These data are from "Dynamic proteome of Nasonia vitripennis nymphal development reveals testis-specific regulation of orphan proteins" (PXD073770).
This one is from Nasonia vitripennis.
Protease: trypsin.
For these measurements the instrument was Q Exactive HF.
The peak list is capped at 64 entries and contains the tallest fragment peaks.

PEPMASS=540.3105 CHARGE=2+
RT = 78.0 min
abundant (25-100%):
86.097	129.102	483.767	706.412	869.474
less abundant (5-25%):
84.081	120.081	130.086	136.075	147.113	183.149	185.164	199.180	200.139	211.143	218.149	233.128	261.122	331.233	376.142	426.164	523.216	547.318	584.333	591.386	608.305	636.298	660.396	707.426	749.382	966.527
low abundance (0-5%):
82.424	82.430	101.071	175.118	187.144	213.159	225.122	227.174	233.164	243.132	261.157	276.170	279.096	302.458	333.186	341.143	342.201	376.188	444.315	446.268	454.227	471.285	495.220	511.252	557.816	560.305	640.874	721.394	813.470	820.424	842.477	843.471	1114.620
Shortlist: {"LPYDFILAK": 0.99}
Molecular formula: C54H82N10O13 | Calculated mass: 1078.6063 Da | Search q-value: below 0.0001 | Species: Nasonia vitripennis | Neutral mass: 1078.606 Da | Stretches of unproven order: none
Peak annotations: {"147.11": "y1 +K", "218.15": "y2 +A", "331.23": "y3 +L", "444.32": "y4 +I", "591.39": "y5 +F", "706.41": "y6 +D", "869.47": "y7 +Y", "966.53": "y8 +P", "483.77": "y8(2+)", "211.14": "b2 +LP", "636.30": "b5 +YDF", "749.38": "b6 +I", "129.10": "y1-H2O", "130.09": "y1-NH3", "200.14": "y2-H2O", "183.15": "a2", "608.31": "a5", "721.39": "a6", "233.13": "int(PY-CO)", "233.16": "int(FI-CO)", "261.12": "int(PY)", "261.16": "int(FI)", "279.10": "int(YD)", "376.19": "int(DFI)", "426.16": "int(YDF)", "523.22": "int(PYDF)", "84.08": "immonium K-NH3", "86.10": "immonium L/I", "120.08": "immonium F", "136.08": "immonium Y"}
Likely interfering peptide: LIFKPQDIITLSAR, 3+, precursor 538.99. Ions: y1 175.12, b2 227.17, y3 333.19, y4 446.27, y5 547.32, b7 842.48